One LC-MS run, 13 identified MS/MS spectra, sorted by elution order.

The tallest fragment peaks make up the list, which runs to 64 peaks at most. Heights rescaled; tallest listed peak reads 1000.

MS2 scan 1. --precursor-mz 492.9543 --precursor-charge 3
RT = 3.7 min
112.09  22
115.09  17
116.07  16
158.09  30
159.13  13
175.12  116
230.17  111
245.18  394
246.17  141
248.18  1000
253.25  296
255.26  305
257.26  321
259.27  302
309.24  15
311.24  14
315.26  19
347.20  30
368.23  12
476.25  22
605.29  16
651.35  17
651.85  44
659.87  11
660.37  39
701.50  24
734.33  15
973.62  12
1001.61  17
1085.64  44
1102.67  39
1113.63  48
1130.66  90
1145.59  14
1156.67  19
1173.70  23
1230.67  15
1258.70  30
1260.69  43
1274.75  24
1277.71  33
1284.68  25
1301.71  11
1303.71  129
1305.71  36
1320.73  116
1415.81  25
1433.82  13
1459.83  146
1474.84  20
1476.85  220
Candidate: [TMT6plex]-K[TMT6plex]REEEATR, probability 90%
Modified residues: a TMT 6/10/11-plex tag on the N-terminus and a TMT 6/10/11-plex tag on K1
Elemental formula: C56[13C]8H111N17[15N]2O20
Calculated mass: 1475.8462 Da
Backbone bonds with an ion: 5 of 7
Fragment assignments:
y1: 175.12
y3: 347.20
y4: 476.25
y5: 605.29
y6: 734.33
b4: 1001.61
b5: 1130.66
y1-NH3: 158.09
b5-NH3: 1113.63
a4: 973.62
a5: 1102.67
precursor: 1476.85
imm R-NH3: 112.09
cleaved tag: 230.17

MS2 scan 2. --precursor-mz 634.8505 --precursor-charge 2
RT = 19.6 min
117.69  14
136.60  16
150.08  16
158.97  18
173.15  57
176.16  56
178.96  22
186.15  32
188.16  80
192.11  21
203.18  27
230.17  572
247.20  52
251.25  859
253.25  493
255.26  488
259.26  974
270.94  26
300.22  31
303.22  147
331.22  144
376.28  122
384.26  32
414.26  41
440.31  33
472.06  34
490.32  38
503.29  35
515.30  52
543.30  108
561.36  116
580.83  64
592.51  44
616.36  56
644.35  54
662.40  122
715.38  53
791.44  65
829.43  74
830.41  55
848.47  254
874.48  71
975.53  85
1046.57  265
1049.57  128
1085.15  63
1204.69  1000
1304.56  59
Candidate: [TMT6plex]-TM[Oxidation]ETANK[TMT6plex], probability 90%
Modified residues: a TMT 6/10/11-plex tag on the N-terminus, oxidation on M2 and a TMT 6/10/11-plex tag on K7
Elemental formula: C47[13C]8H95N11[15N]2O18S
Calculated mass: 1267.6848 Da
Backbone bonds with an ion: 6 of 6
Fragment assignments:
y1: 376.28
y2: 490.32
y3: 561.36
y4: 662.40
y5: 791.44
b1: 331.22
y6-CH4SO: 874.48
b2-CH4SO: 414.26
b3-CH4SO: 543.30
b4-CH4SO: 644.35
b5-CH4SO: 715.38
b6-CH4SO: 829.43
a1: 303.22
cleaved tag: 230.17

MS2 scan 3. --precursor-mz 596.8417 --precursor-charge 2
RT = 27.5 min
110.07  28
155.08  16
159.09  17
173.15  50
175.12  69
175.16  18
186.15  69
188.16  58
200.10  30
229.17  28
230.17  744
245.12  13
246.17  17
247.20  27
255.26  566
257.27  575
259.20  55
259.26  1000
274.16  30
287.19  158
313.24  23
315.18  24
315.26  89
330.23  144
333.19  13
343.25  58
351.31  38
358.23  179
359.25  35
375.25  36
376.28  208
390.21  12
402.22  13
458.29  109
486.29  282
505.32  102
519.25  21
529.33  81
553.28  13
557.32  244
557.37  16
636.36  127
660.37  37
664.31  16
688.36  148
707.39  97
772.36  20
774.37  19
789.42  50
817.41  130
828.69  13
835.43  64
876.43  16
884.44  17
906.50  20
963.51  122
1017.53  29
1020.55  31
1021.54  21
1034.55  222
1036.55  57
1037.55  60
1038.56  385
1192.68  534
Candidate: [TMT6plex]-GAQAMEK[TMT6plex], probability 99%
Modified residues: a TMT 6/10/11-plex tag on the N-terminus and a TMT 6/10/11-plex tag on K7
Elemental formula: C45[13C]8H91N11[15N]2O15S
Calculated mass: 1191.6687 Da
Backbone bonds with an ion: 6 of 6
Fragment assignments:
y1: 376.28
y2: 505.32
y3: 636.36
y4: 707.39
y6: 906.50
b1: 287.19
b2: 358.23
b3: 486.29
b4: 557.32
b5: 688.36
b6: 817.41
y1-NH3: 359.25
a1: 259.20
a2: 330.23
a3: 458.29
a4: 529.33
a5: 660.37
a6: 789.42
precursor: 1192.68
cleaved tag: 230.17

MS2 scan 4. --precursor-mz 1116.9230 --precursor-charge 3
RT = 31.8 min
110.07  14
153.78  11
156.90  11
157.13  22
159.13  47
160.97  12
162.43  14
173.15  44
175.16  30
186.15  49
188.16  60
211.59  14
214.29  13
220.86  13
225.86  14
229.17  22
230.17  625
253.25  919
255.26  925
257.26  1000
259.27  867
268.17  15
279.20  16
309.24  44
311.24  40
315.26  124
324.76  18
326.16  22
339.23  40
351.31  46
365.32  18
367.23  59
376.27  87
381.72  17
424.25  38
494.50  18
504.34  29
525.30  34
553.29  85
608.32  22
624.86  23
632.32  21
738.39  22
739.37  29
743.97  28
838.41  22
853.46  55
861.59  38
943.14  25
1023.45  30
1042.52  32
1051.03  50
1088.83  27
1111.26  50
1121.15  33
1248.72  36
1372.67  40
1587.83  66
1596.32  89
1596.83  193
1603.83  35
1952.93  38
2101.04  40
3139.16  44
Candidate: [TMT6plex]-HGEWRPSYEK[TMT6plex]QEDEEEK[TMT6plex]QK[TMT6plex], probability 90%
Modified residues: a TMT 6/10/11-plex tag on the N-terminus, a TMT 6/10/11-plex tag on K10, a TMT 6/10/11-plex tag on K17 and a TMT 6/10/11-plex tag on K19
Elemental formula: C136[13C]16H234N34[15N]4O46
Calculated mass: 3347.7558 Da
Backbone bonds with an ion: 8 of 18
Fragment assignments:
y1: 376.27
y2: 504.34
y3: 861.59
y6: 1248.72
y6++: 624.86
b1: 367.23
b2: 424.25
b3: 553.29
b4: 739.37
b13: 2101.04
b13++: 1051.03
y8-NH3++: 738.39
y9-NH3: 1603.83
b13-NH3++: 1042.52
a1: 339.23
a3: 525.30
precursor-NH3+++: 1111.26
imm H: 110.07
cleaved tag: 230.17

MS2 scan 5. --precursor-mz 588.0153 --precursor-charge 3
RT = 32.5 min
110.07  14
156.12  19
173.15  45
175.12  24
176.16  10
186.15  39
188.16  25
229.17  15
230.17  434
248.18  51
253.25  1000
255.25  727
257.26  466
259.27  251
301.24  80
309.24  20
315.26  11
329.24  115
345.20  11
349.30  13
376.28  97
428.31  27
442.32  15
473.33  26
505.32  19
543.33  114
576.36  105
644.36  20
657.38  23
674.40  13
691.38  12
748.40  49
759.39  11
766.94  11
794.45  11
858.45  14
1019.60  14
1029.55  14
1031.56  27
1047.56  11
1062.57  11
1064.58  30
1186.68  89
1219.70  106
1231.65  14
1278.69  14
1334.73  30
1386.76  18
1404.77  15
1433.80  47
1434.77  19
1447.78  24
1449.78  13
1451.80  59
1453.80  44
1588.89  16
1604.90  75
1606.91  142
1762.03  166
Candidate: [TMT6plex]-VVDNK[TMT6plex]GDAEK[TMT6plex], probability 99%
Modified residues: a TMT 6/10/11-plex tag on the N-terminus, a TMT 6/10/11-plex tag on K5 and a TMT 6/10/11-plex tag on K10
Elemental formula: C68[13C]12H135N16[15N]3O24
Calculated mass: 1761.0241 Da
Backbone bonds with an ion: 9 of 9
Fragment assignments:
y1: 376.28
y2: 505.32
y3: 576.36
y4: 691.38
y5: 748.40
y7: 1219.70
y8: 1334.73
y9: 1433.80
b1: 329.24
b2: 428.31
b3: 543.33
b4: 657.38
b7: 1186.68
b9: 1386.76
a1: 301.24
precursor: 1762.03
cleaved tag: 230.17

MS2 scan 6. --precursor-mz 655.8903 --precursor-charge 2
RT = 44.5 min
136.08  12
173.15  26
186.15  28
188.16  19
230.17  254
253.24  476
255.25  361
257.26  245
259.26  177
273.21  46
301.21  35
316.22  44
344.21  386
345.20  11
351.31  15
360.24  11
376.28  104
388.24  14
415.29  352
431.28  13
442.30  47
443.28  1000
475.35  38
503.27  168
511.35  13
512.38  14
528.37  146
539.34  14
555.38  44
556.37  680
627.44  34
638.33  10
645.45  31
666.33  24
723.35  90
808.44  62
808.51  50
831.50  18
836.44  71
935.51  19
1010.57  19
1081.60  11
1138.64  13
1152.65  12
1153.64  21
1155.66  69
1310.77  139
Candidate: [TMT6plex]-ASDYGLVK[TMT6plex], probability 90%
Modified residues: a TMT 6/10/11-plex tag on the N-terminus and a TMT 6/10/11-plex tag on K8
Elemental formula: C54[13C]8H101N11[15N]2O17
Calculated mass: 1309.7647 Da
Backbone bonds with an ion: 7 of 7
Fragment assignments:
y1: 376.28
y2: 475.35
y4: 645.45
y5: 808.51
y7: 1010.57
b1: 301.21
b2: 388.24
b3: 503.27
b4: 666.33
b5: 723.35
b6: 836.44
b7: 935.51
y4-H2O: 627.44
a1: 273.21
a2: 360.24
a4: 638.33
a6: 808.44
precursor: 1310.77
imm Y: 136.08
cleaved tag: 230.17

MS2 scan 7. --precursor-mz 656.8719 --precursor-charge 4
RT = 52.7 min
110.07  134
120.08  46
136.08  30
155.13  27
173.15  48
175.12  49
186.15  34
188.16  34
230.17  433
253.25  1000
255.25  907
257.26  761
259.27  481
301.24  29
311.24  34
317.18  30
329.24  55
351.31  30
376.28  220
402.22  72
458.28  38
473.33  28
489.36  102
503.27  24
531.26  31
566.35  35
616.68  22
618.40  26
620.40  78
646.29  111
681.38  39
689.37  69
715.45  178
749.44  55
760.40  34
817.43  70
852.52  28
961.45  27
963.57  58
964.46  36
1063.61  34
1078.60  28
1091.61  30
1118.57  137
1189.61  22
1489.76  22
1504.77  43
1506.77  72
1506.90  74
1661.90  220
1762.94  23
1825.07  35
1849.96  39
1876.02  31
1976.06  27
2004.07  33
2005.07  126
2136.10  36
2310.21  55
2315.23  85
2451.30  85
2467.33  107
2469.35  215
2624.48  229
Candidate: [TMT6plex]-GDEDK[TMT6plex]DAK[TMT6plex]DTLEMIK[TMT6plex], probability 99%
Modified residues: a TMT 6/10/11-plex tag on the N-terminus, a TMT 6/10/11-plex tag on K5, a TMT 6/10/11-plex tag on K8 and a TMT 6/10/11-plex tag on K15
Elemental formula: C102[13C]16H198N22[15N]4O37S
Calculated mass: 2623.4550 Da
Backbone bonds with an ion: 12 of 14
Fragment assignments:
y1: 376.28
y2: 489.36
y3: 620.40
y4: 749.44
y6: 963.57
y7: 1078.60
y9: 1506.90
b2: 402.22
b3: 531.26
b4: 646.29
b6: 1118.57
b7: 1189.61
b9: 1661.90
b10: 1762.94
b11: 1876.02
b12: 2005.07
b13: 2136.10
a3: 503.27
cleaved tag: 230.17

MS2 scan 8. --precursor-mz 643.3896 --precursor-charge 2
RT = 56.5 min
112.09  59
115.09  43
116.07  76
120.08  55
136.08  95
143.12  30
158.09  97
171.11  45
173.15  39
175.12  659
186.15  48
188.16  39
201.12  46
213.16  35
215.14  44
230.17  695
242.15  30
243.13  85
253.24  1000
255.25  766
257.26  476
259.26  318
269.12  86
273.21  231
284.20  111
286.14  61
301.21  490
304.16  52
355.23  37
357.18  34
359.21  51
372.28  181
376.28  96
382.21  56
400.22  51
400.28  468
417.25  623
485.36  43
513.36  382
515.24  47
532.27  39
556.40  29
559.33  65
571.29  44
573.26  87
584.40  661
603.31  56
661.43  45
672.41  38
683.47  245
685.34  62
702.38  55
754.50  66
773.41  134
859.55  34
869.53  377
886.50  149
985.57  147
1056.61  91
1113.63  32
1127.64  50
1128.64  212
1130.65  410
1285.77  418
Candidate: [TMT6plex]-AVLAVADLER, probability 99%
Modified residues: a TMT 6/10/11-plex tag on the N-terminus
Elemental formula: C54[13C]4H101N14[15N]O17
Calculated mass: 1284.7604 Da
Backbone bonds with an ion: 9 of 9
Fragment assignments:
y1: 175.12
y2: 304.16
y3: 417.25
y4: 532.27
y5: 603.31
y6: 702.38
y7: 773.41
y8: 886.50
y9: 985.57
b1: 301.21
b2: 400.28
b3: 513.36
b4: 584.40
b5: 683.47
b6: 754.50
b7: 869.53
y1-NH3: 158.09
y3-NH3: 400.22
y4-NH3: 515.24
a1: 273.21
a2: 372.28
a3: 485.36
a4: 556.40
precursor: 1285.77
int. AV-CO: 143.12
int. AV: 171.11
int. VL: 213.16
int. LE-CO: 215.14
int. AVA: 242.15
int. LE: 243.13
int. VLA: 284.20
int. VAD: 286.14
int. LAVA: 355.23
int. AVAD: 357.18
imm R-NH3: 112.09
cleaved tag: 230.17

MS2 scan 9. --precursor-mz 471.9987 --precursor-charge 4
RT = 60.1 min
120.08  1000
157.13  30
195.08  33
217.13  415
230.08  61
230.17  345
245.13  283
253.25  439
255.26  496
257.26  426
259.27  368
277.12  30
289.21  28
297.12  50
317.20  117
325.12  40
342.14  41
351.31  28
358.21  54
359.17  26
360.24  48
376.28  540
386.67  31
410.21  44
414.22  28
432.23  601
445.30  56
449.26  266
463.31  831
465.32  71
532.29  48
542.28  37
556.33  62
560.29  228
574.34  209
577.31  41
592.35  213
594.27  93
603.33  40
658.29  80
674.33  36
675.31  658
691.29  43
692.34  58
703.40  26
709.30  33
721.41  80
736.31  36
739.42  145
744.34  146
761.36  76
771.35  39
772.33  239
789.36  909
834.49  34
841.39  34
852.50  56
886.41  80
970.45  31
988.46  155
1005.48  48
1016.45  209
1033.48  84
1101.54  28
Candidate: [TMT6plex]-SDQDNPFIFESK[TMT6plex], probability 99%
Modified residues: a TMT 6/10/11-plex tag on the N-terminus and a TMT 6/10/11-plex tag on K12
Elemental formula: C79[13C]8H131N17[15N]2O27
Calculated mass: 1883.9671 Da
Backbone bonds with an ion: 11 of 11
Fragment assignments:
y1: 376.28
y2: 463.31
y3: 592.35
y4: 739.42
y5: 852.50
b1: 317.20
b2: 432.23
b3: 560.29
b4: 675.31
b5: 789.36
b6: 886.41
b7: 1033.48
y2-H2O: 445.30
y3-H2O: 574.34
y4-H2O: 721.41
y5-H2O: 834.49
b2-H2O: 414.22
b3-H2O: 542.28
b4-NH3: 658.29
b5-H2O: 771.35
b5-NH3: 772.33
b7-NH3: 1016.45
a1: 289.21
a3: 532.29
a5: 761.36
a7: 1005.48
int. PF-CO: 217.13
int. DN: 230.08
int. PF: 245.13
int. FE: 277.12
int. PFI: 358.21
int. NPF: 359.17
imm F: 120.08
cleaved tag: 230.17

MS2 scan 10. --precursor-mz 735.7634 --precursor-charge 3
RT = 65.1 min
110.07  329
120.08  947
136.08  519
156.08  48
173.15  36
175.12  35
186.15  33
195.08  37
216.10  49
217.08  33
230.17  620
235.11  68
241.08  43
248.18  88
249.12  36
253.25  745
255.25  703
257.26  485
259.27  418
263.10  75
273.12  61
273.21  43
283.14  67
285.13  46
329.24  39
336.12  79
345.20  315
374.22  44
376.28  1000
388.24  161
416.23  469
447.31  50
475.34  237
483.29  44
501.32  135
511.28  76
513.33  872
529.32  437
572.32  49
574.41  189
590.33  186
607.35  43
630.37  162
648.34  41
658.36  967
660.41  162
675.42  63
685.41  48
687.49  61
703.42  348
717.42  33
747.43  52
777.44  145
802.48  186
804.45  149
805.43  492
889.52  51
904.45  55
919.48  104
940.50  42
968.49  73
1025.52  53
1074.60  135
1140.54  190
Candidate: [TMT6plex]-VSSSLVSQGVETDIVVK[TMT6plex], probability 99%
Modified residues: a TMT 6/10/11-plex tag on the N-terminus and a TMT 6/10/11-plex tag on K17
Elemental formula: C91[13C]8H171N21[15N]2O32
Calculated mass: 2204.2670 Da
Backbone bonds with an ion: 10 of 16
Fragment assignments:
y1: 376.28
y2: 475.34
y3: 574.41
y4: 687.49
b1: 329.24
b4: 590.33
b5: 703.42
b6: 802.48
b7: 889.52
b9: 1074.60
b4-H2O: 572.32
b5-H2O: 685.41
a5: 675.42
cleaved tag: 230.17
Apparently also in the isolation window: [TMT6plex]-DAIEFYGDFDGSFHK[TMT6plex] (3+), giving b2 416.23, y2 513.33, b3 529.32, b4 658.36, y4 747.43, y5 804.45, b5 805.43, y6 919.48, b6 968.49, b7 1025.52, b8 1140.54

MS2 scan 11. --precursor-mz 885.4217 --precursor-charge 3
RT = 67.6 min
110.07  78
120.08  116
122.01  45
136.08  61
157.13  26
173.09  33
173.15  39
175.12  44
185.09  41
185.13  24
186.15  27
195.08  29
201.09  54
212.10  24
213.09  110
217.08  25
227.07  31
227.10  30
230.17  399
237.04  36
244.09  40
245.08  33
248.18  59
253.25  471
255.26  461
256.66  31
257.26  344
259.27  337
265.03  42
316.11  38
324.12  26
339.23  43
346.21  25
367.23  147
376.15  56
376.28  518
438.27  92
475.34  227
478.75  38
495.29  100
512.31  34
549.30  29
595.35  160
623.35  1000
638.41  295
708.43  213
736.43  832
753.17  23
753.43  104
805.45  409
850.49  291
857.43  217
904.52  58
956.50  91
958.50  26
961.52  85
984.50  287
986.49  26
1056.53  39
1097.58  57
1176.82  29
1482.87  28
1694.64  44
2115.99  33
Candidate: [+229.1629]-HAGQLC[+45.9877]VLAEDC[+45.9877]DQPDYVK[+229.1629], probability 90%
Fragment assignments:
y1: 376.28
y2: 475.34
y3: 638.41
y4: 753.43
y5: 850.49
b1: 367.23
b2: 438.27
b3: 495.29
b4: 623.35
b5: 736.43
b7: 984.50
b8: 1097.58
b8++: 549.30
y6-NH3: 961.52
a1: 339.23
a4: 595.35
a5: 708.43
a7: 956.50
int. LA-CO: 157.13
int. AE-CO: 173.09
int. PD-CO: 185.09
int. LA: 185.13
int. AE: 201.09
int. PD: 213.09
int. ED-CO: 217.08
int. ED-H2O: 227.07
int. DC[+45.9877]-CO: 237.04
int. DQ: 244.09
int. ED: 245.08
int. DC[+45.9877]: 265.03
int. AED: 316.11
int. PDY: 376.15
imm H: 110.07
imm Y: 136.08
cleaved tag: 230.17

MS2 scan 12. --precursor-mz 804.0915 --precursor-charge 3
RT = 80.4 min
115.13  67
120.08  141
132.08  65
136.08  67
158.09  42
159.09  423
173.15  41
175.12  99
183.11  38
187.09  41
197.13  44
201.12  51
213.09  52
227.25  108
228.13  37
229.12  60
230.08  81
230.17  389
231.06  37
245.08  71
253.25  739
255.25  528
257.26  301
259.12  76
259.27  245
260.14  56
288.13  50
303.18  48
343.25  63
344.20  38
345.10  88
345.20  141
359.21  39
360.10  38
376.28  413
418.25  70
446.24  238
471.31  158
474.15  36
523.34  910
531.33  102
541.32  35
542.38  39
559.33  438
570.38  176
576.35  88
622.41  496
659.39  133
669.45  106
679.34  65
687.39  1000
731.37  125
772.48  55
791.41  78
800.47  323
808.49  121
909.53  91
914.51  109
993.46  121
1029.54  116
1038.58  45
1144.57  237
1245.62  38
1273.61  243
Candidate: [TMT6plex]-DTLQINDDEVETWVFK[TMT6plex], probability 99%
Modified residues: a TMT 6/10/11-plex tag on the N-terminus and a TMT 6/10/11-plex tag on K16
Elemental formula: C103[13C]8H170N22[15N]2O35
Calculated mass: 2409.2470 Da
Backbone bonds with an ion: 15 of 15
Fragment assignments:
y1: 376.28
y2: 523.34
y3: 622.41
y4: 808.49
y5: 909.53
y6: 1038.58
b1: 345.20
b2: 446.24
b3: 559.33
b4: 687.39
b5: 800.47
b6: 914.51
b7: 1029.54
b8: 1144.57
b9: 1273.61
b3-H2O: 541.32
a2: 418.25
a3: 531.33
a4: 659.39
a5: 772.48
a9: 1245.62
int. EV-CO: 201.12
int. IN: 228.13
int. EV: 229.12
int. ND: 230.08
int. DD: 231.06
int. DE: 245.08
int. TW-CO: 260.14
int. TW: 288.13
int. NDD: 345.10
int. DDE: 360.10
int. NDDE: 474.15
imm F: 120.08
imm W: 159.09
cleaved tag: 230.17

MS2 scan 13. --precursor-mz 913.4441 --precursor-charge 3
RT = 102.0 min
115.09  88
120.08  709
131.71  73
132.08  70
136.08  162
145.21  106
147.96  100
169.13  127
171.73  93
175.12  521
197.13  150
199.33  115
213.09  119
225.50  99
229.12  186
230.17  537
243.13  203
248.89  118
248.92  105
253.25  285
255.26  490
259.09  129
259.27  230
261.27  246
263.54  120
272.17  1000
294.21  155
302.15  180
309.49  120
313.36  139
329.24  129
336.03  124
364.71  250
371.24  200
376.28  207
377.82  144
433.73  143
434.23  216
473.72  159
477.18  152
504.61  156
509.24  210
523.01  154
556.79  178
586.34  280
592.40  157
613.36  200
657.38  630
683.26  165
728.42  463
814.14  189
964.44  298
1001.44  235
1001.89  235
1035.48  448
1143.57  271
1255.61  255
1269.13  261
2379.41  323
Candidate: [+229.1629]-VQEAAC[+45.9877]SAFATLEEEAAEELVPR, probability 90%
Fragment assignments:
y1: 175.12
y2: 272.17
y3: 371.24
y5: 613.36
b1: 329.24
b3: 586.34
b4: 657.38
b5: 728.42
b7: 964.44
b8: 1035.48
y8-NH3++: 434.23
imm F: 120.08
cleaved tag: 230.17

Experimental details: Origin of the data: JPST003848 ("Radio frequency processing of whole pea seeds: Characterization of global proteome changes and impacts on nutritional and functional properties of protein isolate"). The biological material was derived from Lathyrus oleraceus subsp. oleraceus. The sample: material: seed protein isolate. Enzyme used for proteolysis: trypsin. The peptides were measured on Q Exactive.